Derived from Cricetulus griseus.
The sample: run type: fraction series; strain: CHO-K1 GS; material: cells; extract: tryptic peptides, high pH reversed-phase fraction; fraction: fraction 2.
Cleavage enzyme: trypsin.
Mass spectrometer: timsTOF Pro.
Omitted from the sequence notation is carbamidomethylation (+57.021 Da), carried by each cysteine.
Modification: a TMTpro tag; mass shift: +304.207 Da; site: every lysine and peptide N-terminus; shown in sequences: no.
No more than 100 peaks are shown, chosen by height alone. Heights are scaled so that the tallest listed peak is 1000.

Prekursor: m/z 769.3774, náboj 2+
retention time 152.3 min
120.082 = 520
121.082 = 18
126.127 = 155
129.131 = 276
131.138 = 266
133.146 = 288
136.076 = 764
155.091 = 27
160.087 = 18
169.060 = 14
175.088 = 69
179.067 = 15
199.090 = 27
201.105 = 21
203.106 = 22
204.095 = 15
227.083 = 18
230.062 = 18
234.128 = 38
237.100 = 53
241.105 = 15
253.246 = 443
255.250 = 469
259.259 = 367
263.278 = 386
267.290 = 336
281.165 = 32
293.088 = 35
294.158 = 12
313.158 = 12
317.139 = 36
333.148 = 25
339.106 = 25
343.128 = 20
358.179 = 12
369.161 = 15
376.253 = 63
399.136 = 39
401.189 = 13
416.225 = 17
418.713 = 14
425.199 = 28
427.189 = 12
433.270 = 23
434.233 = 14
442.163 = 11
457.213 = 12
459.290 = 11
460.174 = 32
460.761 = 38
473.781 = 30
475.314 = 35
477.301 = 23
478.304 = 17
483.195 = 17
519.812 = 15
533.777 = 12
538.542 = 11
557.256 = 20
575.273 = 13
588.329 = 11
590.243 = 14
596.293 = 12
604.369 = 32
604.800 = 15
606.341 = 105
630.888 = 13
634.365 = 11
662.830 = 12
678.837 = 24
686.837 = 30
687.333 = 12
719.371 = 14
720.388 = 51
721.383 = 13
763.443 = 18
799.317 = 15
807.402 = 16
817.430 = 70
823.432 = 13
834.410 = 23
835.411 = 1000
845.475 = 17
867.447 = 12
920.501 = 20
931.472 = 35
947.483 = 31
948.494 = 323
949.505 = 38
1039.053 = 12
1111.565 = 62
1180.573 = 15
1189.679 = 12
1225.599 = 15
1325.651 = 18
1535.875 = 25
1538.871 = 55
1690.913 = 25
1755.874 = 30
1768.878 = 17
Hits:
* ATENDIYNFF	99%
Formula: C65[13C]7H101N13[15N]2O22 | Calculated mass: 1536.7421 Da | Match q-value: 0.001
Fragment matches: 120.082 immonium F | 126.127 reporter | 129.131 reporter | 131.138 reporter | 133.146 reporter | 136.076 immonium Y | 313.158 y2+ | 376.253 b1+ | 459.290 b2-H2O+ | 477.301 b2+ | 588.329 b3-H2O+ | 606.341 b3+ | 720.388 b4+ | 835.411 b5+ | 920.501 a6+ | 931.472 b6-NH3+ | 948.494 b6+ | 949.505 b6+ M+1 | 1111.565 b7+ | 1225.599 b8+